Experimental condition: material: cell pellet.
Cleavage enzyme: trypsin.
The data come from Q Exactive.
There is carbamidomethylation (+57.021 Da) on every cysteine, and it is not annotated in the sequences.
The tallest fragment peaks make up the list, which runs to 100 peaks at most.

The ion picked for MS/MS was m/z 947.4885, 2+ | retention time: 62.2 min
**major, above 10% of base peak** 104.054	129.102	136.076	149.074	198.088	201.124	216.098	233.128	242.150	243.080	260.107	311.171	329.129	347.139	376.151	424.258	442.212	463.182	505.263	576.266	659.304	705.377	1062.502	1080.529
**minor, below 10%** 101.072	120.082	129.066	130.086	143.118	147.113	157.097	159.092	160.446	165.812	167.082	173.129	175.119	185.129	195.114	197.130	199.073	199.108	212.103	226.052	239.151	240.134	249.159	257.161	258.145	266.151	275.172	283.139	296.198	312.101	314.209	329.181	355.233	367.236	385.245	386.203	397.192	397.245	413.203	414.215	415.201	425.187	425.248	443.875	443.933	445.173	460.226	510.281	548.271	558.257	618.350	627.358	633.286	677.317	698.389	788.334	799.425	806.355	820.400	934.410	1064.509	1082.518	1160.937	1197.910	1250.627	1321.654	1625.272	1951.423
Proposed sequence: MQSIIAGIPYDSLTEQK
Conf.: 0.99
Mods: none | Precursor error: +3.7 ppm | Bond coverage: 12 of 16 | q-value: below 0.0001
Peak identities: 101.072 (Q immonium), 104.054 (M immonium), 129.066 (internal AG), 129.102 (y1-H2O), 130.086 (y1-NH3), 136.076 (Y immonium), 147.113 (y1), 173.129 (internal SI-CO), 185.129 (internal IA), 198.088 (internal QS-H2O), 201.124 (internal SI), 216.098 (internal QS), 242.150 (internal IAG), 243.080 (b2-NH3), 257.161 (y2-H2O), 258.145 (y2-NH3), 260.107 (b2), 275.172 (y2), 296.198 (internal SII-H2O), 311.171 (internal QSI-H2O), 314.209 (internal SII), 329.129 (b3-H2O), 329.181 (internal QSI), 347.139 (b3), 355.233 (internal IIAG), 376.151 (internal PYD), 385.245 (internal SIIA), 386.203 (y3-H2O), 442.212 (b4-H2O), 460.226 (b4), 463.182 (internal PYDS), 505.263 (y4), 576.266 (internal PYDSL), 618.350 (y5), 677.317 (internal PYDSLT), 705.377 (y6), 820.400 (y7), 1062.502 (y9-H2O), 1080.529 (y9), 1250.627 (y11), 1321.654 (y12)